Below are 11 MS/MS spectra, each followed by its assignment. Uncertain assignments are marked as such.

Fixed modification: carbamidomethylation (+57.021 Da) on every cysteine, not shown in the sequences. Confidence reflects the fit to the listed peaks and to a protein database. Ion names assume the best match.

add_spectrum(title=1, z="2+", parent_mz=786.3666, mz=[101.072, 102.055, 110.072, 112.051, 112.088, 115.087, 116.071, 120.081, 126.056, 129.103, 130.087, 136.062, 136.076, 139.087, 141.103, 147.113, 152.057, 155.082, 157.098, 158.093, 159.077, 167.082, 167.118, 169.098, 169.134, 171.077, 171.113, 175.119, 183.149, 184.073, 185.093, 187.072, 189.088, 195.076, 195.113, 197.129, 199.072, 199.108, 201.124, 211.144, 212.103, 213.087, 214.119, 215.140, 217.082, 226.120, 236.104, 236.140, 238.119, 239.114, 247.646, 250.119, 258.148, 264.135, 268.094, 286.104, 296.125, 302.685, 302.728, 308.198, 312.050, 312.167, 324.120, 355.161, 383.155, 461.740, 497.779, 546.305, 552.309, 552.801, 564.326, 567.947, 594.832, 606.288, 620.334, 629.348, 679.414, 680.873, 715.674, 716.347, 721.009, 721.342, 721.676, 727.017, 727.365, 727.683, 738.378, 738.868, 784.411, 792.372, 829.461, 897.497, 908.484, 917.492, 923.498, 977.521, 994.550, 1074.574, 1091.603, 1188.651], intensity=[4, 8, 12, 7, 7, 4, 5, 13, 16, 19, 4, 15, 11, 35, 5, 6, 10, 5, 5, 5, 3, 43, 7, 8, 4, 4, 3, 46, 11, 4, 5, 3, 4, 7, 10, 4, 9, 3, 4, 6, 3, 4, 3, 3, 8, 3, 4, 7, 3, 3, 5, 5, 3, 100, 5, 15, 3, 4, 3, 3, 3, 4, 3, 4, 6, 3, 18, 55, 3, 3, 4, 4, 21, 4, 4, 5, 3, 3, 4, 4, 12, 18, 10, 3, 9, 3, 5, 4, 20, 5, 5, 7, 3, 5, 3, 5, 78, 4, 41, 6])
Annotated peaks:
* 102.055 = imm E
* 112.088 = imm R-NH3
* 120.081 = imm F
* 136.076 = imm Y
* 158.093 = y1-NH3
* 167.118 = internal-PP-CO
* 171.113 = internal-LG
* 175.119 = y1
* 183.149 = internal-PL-CO
* 189.088 = a2
* 195.113 = internal-PP
* 199.072 = b2-H2O
* 211.144 = internal-PL
* 217.082 = b2
* 286.104 = b3-H3PO4
* 308.198 = internal-PPL
* 383.155 = b4-H3PO4
* 497.779 = y8 2+
* 546.305 = y9 2+
* 564.326 = y4
* 594.832 = y10 2+
* 629.348 = y11-H3PO4 2+
* 784.411 = y6
* 897.497 = y7
* 977.521 = y8-NH3
* 994.550 = y8
* 1074.574 = y9-NH3
* 1091.603 = y9
* 1188.651 = y10
Best match: SES[Phospho]PPPLGYNFKR (confidence 0.95)

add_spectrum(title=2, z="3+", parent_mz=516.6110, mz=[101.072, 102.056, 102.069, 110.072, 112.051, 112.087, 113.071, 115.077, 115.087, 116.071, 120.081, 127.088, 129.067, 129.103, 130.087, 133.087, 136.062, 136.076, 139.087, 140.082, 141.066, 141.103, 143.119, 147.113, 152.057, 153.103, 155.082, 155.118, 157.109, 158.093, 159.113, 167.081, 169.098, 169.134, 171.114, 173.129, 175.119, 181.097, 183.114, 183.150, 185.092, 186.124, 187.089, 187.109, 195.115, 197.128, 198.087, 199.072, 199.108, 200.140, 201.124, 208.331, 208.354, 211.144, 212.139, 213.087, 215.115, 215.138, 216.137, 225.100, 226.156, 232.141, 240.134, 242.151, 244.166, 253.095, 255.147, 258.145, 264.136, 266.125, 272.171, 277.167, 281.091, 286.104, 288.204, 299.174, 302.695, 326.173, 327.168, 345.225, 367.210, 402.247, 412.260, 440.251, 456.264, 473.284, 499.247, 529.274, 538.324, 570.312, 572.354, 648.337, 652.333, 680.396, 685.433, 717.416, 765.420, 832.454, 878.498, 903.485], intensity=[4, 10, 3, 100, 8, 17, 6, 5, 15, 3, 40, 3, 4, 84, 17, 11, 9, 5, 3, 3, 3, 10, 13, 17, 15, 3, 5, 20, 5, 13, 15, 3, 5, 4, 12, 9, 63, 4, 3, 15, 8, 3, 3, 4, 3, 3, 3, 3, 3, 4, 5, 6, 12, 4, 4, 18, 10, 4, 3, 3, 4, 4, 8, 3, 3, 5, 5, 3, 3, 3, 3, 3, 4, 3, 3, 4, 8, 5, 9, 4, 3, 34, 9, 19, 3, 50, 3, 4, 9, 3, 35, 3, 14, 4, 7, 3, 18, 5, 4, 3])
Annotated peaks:
* 112.087 = imm R-NH3
* 157.109 = y1-H2O
* 158.093 = y1-NH3
* 173.129 = a2
* 175.119 = y1
* 183.114 = b2-H2O
* 201.124 = b2
* 215.115 = y2-NH3
* 232.141 = y2
* 242.151 = internal-AGI
* 299.174 = internal-AGIG
* 326.173 = internal-LPD
* 327.168 = b4-H3PO4
* 345.225 = y3
* 402.247 = y4
* 440.251 = b5-H3PO4
* 473.284 = y5
* 538.324 = internal-PDILV
* 572.354 = y6
* 652.333 = b7-H3PO4
* 685.433 = y7
* 765.420 = b8-H3PO4
* 878.498 = b9-H3PO4
Best match: SLS[Phospho]GLPDILVAGIGR (confidence 0.65) or S[Phospho]LSGLPDILVAGIGR (confidence 0.35)
Localization is not certain.

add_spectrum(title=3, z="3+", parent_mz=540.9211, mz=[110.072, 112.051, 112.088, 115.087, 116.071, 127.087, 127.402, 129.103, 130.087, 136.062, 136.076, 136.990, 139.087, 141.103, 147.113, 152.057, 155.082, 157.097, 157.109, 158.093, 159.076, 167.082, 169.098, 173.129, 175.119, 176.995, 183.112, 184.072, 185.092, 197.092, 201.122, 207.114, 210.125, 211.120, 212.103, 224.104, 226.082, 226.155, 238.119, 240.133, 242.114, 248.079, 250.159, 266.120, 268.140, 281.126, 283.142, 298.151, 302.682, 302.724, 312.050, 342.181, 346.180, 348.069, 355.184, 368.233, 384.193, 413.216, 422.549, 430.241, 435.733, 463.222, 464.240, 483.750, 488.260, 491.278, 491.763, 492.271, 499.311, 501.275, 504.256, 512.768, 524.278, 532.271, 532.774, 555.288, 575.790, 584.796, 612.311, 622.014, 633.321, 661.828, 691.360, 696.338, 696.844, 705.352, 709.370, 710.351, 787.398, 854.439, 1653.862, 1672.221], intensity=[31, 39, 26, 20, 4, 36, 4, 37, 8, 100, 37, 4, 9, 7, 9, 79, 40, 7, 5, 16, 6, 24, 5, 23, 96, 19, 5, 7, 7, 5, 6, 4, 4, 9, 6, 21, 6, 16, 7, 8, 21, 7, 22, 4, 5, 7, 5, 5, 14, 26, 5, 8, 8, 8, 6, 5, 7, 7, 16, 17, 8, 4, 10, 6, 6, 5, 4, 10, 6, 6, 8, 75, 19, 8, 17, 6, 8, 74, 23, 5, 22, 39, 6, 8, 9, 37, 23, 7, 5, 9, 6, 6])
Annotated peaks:
* 112.088 = imm R-NH3
* 157.109 = y1-H2O
* 158.093 = y1-NH3
* 173.129 = a2
* 175.119 = y1
* 183.112 = b2-H2O
* 201.122 = b2
* 212.103 = internal-GPG
* 224.104 = internal-SGP-H2O
* 240.133 = b3-H2O
* 242.114 = internal-SGP
* 250.159 = y4 2+
* 435.733 = y9-H3PO4 2+
* 464.240 = y10-H3PO4 2+
* 499.311 = y4
* 512.768 = y11-H3PO4 2+
* 584.796 = y13-H3PO4 2+
* 633.321 = y14-H3PO4 2+
* 661.828 = y15-H3PO4 2+
* 705.352 = y16-H3PO4 2+
* 710.351 = b9
Best match: LSGPSGPGGSSAS[Phospho]PARR (confidence 0.65) or LSGPSGPGGS[Phospho]SASPARR (confidence 0.15) or LSGPSGPGGSS[Phospho]ASPARR (confidence 0.15)
Localization is not certain.

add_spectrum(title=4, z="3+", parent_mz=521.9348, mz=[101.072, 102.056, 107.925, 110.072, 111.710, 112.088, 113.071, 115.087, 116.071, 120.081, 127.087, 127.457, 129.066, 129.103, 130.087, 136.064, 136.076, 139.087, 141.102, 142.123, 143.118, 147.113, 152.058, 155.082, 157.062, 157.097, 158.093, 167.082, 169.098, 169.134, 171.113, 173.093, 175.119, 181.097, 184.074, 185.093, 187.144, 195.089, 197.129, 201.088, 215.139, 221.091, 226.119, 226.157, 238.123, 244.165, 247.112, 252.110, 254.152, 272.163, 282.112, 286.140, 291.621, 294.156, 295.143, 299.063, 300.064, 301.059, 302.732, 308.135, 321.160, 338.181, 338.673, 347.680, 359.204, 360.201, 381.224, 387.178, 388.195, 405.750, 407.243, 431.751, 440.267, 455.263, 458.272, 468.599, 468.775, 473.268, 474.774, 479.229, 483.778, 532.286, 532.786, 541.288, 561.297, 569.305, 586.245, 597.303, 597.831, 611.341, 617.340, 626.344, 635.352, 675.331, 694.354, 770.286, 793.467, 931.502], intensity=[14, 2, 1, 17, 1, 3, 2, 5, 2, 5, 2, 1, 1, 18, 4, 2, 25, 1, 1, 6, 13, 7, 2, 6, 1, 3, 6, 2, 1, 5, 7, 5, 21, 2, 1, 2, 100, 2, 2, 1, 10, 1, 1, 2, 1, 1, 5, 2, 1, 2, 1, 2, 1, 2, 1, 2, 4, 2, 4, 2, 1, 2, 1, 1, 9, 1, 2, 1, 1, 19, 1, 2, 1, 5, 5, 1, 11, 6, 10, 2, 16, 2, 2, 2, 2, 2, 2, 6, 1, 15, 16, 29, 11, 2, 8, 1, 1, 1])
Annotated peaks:
* 112.088 = imm R-NH3
* 143.118 = internal-IG-CO
* 157.097 = internal-PS-CO
* 158.093 = y1-NH3
* 167.082 = internal-PS-H2O
* 171.113 = internal-IG
* 175.119 = y1
* 185.093 = internal-PS
* 187.144 = a2
* 197.129 = b2-H2O
* 215.139 = b2
* 244.165 = a3
* 254.152 = b3-H2O
* 272.163 = b3
* 286.140 = internal-GLD
* 359.204 = y3
* 360.201 = y3 isotope
* 405.750 = y7 2+
* 440.267 = y4-H2O
* 458.272 = y4
* 483.778 = y9-H3PO4 2+
* 541.288 = y10-H3PO4 2+
* 597.831 = y11-H3PO4 2+
* 626.344 = y12-H3PO4 2+
* 675.331 = y12 2+
* 793.467 = y7-NH3
Best match: TIGLDSS[Phospho]PVRVPSR (confidence 0.95) or TIGLDS[Phospho]SPVRVPSR (confidence 0.05)
Localization is not certain.

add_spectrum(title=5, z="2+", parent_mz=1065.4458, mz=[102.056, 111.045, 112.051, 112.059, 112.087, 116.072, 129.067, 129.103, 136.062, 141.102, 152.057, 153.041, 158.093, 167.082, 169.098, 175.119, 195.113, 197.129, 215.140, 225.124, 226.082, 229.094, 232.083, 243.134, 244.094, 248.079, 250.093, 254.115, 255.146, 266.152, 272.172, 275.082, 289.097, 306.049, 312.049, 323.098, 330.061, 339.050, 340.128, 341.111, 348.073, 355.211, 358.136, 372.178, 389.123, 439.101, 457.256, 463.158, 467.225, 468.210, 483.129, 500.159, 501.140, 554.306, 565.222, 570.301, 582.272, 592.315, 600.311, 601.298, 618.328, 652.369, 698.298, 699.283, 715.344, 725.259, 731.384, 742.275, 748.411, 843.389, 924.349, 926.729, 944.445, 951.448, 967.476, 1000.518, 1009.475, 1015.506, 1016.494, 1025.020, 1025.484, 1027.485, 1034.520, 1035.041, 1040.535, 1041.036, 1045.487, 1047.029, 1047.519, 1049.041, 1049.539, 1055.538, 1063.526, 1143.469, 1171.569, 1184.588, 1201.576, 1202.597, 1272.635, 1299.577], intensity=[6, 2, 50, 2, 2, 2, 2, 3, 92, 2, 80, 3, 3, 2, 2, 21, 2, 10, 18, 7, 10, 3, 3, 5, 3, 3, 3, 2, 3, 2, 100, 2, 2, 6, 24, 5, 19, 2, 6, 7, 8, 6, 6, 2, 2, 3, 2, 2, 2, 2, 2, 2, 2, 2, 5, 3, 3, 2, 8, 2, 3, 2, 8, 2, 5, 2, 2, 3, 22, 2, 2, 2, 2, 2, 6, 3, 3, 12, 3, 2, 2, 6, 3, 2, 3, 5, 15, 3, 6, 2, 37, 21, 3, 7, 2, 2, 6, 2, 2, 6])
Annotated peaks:
* 102.056 = a1
* 112.087 = imm R-NH3
* 158.093 = y1-NH3
* 175.119 = y1
* 215.140 = a2
* 225.124 = b2-H2O
* 243.134 = b2
* 255.146 = y2-NH3
* 272.172 = y2
* 289.097 = internal-CAG
* 340.128 = internal-ENN-H2O
* 355.211 = y3-H3PO4
* 358.136 = internal-ENN
* 372.178 = b3
* 389.123 = internal-NNC
* 468.210 = b4-H2O
* 600.311 = y6-H3PO4
* 601.298 = y12-H3PO4 2+
* 715.344 = y7-H3PO4
* 742.275 = b6-H2O
* 843.389 = y8-H3PO4
* 924.349 = y8-NH3
* 944.445 = y9-H3PO4
* 1045.487 = y10-H3PO4
* 1143.469 = y10
* 1201.576 = y12-H3PO4
* 1202.597 = y12-H3PO4 isotope
Best match: EIENNCAGVTTQDGTST[Phospho]PR (confidence 0.95)

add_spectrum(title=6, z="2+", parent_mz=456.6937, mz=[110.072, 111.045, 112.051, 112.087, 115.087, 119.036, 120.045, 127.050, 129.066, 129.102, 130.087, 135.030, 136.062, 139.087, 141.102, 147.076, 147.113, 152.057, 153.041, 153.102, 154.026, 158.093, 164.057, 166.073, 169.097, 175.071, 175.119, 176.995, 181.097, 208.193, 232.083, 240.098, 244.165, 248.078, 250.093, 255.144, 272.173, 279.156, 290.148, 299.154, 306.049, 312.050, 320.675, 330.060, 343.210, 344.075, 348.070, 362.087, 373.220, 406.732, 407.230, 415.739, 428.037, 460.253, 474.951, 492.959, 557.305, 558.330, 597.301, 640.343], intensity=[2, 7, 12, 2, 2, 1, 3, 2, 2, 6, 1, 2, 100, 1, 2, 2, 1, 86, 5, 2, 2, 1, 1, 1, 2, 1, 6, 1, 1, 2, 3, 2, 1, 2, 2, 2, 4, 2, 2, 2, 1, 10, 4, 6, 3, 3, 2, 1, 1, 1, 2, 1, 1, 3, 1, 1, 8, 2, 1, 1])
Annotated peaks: no ion series assigned
Best match: no peptide assigned

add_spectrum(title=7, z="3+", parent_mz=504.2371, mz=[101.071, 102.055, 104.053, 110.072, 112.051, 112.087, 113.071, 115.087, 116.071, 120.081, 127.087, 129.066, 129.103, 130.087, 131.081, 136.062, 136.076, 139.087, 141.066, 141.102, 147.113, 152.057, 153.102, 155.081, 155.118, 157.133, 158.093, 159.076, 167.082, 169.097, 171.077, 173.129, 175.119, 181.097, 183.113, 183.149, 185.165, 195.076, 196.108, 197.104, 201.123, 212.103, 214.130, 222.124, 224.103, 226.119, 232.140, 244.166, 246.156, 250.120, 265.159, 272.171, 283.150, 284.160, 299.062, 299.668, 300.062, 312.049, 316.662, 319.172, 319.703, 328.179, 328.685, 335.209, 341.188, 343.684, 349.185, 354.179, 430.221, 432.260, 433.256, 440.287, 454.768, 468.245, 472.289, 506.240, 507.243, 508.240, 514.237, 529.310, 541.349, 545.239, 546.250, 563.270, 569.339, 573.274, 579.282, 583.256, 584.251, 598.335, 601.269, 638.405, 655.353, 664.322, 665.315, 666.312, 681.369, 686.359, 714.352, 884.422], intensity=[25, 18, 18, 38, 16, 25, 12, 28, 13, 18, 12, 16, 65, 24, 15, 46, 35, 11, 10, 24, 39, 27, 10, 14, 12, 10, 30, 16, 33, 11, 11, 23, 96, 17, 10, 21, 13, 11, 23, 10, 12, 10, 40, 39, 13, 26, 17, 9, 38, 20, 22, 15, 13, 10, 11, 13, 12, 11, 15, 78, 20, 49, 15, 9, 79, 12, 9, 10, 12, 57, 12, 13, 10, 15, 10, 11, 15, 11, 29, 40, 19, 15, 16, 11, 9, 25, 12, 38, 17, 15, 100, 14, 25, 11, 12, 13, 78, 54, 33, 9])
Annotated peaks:
* 102.055 = imm E
* 112.087 = imm R-NH3
* 158.093 = y1-NH3
* 175.119 = y1
* 214.130 = y2-H2O
* 232.140 = y2
* 265.159 = y5 2+
* 299.668 = y6-H3PO4 2+
* 319.172 = y3
* 432.260 = y4
* 433.256 = y4 isotope
* 514.237 = b5
* 529.310 = y5
* 573.274 = a6
* 583.256 = b6-H2O
* 584.251 = b6-H2O isotope
* 598.335 = y6-H3PO4
* 601.269 = b6
* 686.359 = a7
* 714.352 = b7
* 884.422 = b9-H3PO4
Best match: NGRGESITS[Phospho]PISGR (confidence 0.95)

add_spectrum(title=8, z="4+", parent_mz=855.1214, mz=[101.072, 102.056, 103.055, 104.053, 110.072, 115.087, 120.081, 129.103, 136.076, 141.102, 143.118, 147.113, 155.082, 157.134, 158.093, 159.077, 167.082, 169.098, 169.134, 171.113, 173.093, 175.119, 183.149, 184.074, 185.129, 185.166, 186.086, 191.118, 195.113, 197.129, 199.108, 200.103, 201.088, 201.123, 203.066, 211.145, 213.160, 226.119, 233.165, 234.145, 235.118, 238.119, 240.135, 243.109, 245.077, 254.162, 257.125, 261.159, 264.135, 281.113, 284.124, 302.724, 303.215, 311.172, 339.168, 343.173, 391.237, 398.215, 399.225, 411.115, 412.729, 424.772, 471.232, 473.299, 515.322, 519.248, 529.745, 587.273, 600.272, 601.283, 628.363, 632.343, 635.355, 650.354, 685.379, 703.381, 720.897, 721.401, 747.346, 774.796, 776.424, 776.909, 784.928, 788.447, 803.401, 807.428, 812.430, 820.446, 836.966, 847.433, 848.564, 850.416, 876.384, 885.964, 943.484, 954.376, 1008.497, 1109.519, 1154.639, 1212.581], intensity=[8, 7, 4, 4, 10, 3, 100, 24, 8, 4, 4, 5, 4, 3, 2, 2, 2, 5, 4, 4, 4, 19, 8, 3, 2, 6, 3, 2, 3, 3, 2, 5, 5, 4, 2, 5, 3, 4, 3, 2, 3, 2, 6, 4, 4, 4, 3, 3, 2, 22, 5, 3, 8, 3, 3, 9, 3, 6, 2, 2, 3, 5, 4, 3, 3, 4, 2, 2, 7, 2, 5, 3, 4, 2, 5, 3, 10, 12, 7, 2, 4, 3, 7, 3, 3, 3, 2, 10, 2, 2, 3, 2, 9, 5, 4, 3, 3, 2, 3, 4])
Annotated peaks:
* 101.072 = imm Q
* 102.056 = imm E
* 104.053 = imm M
* 120.081 = imm F
* 158.093 = y1-NH3
* 175.119 = y1
* 243.109 = internal-ANG
* 412.729 = y7 2+
* 471.232 = b4
* 600.272 = b5
* 601.283 = b5 isotope
* 628.363 = y11 2+
* 685.379 = y12 2+
* 720.897 = y13 2+
* 721.401 = y13 2+ isotope
* 747.346 = b6
* 774.796 = b13-H3PO4 2+
* 784.928 = y14 2+
* 807.428 = y7-NH3
* 820.446 = y15 2+
* 876.384 = b7
* 885.964 = y16 2+
* 943.484 = y17 2+
* 954.376 = b25 3+
Best match: ARQDEFEES[Phospho]DDEDMAQANGVFKPNGPQRR with an M+1 precursor (confidence 0.99)

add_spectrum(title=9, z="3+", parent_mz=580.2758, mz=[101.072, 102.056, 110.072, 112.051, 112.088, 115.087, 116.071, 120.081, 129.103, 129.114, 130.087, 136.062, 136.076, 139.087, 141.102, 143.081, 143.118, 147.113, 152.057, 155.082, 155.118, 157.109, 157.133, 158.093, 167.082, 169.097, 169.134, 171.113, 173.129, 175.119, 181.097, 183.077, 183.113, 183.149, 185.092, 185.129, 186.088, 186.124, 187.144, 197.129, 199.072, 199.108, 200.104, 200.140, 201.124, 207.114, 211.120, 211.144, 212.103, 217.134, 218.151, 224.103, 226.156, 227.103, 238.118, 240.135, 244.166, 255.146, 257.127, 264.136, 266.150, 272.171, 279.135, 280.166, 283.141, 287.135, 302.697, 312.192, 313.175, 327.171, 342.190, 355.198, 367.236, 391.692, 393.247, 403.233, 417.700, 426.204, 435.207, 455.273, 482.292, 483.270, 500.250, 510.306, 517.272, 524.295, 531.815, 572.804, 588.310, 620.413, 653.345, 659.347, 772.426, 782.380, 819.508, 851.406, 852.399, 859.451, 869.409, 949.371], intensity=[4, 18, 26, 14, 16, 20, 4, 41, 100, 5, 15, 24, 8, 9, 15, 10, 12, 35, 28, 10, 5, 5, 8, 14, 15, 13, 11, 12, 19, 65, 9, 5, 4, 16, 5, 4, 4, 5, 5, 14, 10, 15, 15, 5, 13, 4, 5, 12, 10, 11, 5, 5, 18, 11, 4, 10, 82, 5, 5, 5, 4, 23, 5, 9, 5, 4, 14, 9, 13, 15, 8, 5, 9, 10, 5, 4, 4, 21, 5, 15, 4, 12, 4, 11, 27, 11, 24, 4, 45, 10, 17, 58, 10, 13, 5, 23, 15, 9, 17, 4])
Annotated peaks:
* 102.056 = imm E
* 112.088 = imm R-NH3
* 129.114 = a1
* 157.109 = y1-H2O
* 158.093 = y1-NH3
* 175.119 = y1
* 211.120 = b2-NH3
* 257.127 = internal-AAN
* 287.135 = y2-NH3
* 327.171 = b6-H3PO4 2+
* 342.190 = b3
* 391.692 = b7-H3PO4 2+
* 403.233 = y3
* 435.207 = b8-H3PO4 2+
* 455.273 = b4
* 500.250 = y4-NH3
* 517.272 = y4
* 524.295 = b5-H3PO4
* 588.310 = y5
* 659.347 = y6
* 772.426 = y7
* 782.380 = b7-H3PO4
* 869.409 = b8-H3PO4
* 949.371 = b8-H2O
Best match: RANLS[Phospho]EESLAANVER (confidence 0.99)

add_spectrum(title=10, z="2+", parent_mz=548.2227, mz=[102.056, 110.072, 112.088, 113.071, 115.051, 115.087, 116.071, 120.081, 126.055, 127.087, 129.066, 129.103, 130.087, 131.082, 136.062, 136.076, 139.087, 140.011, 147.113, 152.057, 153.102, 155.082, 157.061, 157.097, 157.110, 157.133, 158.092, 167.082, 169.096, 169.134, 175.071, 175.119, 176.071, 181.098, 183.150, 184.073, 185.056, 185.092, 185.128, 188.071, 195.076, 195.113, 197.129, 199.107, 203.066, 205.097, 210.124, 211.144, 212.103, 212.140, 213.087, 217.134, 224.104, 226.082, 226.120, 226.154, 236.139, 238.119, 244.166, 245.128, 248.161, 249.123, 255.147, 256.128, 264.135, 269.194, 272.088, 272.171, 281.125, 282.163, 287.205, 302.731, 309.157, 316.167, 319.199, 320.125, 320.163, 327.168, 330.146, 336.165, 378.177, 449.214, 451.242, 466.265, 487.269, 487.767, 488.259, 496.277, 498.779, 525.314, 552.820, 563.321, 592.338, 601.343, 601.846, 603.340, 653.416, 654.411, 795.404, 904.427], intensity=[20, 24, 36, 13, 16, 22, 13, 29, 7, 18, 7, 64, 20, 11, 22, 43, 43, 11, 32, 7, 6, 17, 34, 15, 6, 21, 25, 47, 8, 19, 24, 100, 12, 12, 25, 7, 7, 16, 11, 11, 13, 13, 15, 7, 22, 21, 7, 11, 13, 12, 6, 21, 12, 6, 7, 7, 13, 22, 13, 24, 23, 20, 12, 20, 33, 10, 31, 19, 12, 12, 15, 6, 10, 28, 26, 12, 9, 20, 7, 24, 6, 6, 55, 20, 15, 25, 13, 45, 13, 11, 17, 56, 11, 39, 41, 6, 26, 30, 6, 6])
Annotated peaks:
* 120.081 = imm F
* 129.103 = y1-H2O
* 130.087 = y1-NH3
* 136.076 = imm Y
* 147.113 = y1
* 175.071 = a2
* 185.056 = b2-H2O
* 203.066 = b2
* 248.161 = y2
* 272.088 = b3-H3PO4
* 282.163 = y5 2+
* 319.199 = y3
* 466.265 = y4
* 563.321 = y5
* 795.404 = y7-H3PO4
Best match: SDS[Phospho]YPFATK (confidence 0.90) or S[Phospho]DSYPFATK (confidence 0.10)
Localization is not certain.

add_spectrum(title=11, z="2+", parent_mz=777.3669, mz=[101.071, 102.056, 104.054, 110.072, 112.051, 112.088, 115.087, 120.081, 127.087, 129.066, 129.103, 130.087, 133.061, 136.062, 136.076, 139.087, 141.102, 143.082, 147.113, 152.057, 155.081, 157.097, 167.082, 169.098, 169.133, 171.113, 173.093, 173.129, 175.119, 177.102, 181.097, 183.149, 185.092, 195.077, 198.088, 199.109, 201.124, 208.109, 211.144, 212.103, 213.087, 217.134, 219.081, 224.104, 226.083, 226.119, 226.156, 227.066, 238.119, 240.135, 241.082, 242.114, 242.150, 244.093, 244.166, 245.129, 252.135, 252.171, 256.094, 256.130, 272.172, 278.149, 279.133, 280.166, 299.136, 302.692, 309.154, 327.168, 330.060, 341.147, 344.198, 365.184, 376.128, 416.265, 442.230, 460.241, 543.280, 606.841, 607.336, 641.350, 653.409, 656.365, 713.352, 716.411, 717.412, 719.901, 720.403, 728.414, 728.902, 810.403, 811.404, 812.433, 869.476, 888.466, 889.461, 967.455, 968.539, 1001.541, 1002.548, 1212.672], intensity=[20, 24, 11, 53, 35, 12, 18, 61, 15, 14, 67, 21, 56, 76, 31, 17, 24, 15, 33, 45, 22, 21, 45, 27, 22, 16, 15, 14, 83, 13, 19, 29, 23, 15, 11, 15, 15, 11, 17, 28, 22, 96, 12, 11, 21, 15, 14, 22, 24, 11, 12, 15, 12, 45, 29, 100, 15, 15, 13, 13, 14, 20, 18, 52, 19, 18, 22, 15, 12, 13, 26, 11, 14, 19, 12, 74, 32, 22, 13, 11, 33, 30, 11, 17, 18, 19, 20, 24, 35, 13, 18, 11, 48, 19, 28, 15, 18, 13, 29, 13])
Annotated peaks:
* 101.071 = imm Q
* 102.056 = imm E
* 120.081 = imm F
* 129.103 = y1-H2O
* 130.087 = y1-NH3
* 147.113 = y1
* 226.083 = b2-H2O
* 227.066 = b2-NH3
* 244.093 = b2
* 341.147 = b3
* 442.230 = y4-H2O
* 460.241 = y4
* 543.280 = y5-H3PO4
* 606.841 = y12-H3PO4 2+
* 607.336 = y12-H3PO4 2+ isotope
* 656.365 = y6-H3PO4
* 869.476 = y9-H3PO4
* 967.455 = y9
* 968.539 = y10-H3PO4
* 1212.672 = y12-H3PO4
Best match: DQPFVGGVLT[Phospho]PSEK (confidence 0.99)

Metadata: The sample under study is from Neurospora crassa. Acquisition instrument: Q Exactive.